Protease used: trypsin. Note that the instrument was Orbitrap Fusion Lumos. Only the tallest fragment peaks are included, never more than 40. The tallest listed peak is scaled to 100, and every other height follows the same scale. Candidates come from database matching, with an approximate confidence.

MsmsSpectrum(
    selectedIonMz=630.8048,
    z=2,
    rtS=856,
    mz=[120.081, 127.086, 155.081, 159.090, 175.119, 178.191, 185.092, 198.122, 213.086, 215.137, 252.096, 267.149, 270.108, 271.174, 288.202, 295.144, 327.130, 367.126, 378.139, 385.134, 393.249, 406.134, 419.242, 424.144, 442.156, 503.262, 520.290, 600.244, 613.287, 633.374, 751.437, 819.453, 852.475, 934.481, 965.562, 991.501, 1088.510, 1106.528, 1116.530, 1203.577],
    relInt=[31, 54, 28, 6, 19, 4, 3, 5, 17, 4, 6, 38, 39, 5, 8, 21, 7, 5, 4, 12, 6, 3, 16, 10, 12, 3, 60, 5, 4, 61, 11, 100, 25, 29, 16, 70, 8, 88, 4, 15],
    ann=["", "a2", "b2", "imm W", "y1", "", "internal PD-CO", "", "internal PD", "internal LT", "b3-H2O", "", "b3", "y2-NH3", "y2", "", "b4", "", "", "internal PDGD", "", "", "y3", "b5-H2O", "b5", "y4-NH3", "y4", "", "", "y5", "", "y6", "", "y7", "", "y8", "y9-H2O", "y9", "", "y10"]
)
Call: GPDGDWLTMLR
Assignment confidence: 0.99
Also possible: none
Modified residues: none | Molecular formula: C55H85N15O17S | Calculated mass: 1259.5969 Da | Share of listed intensity explained: 79%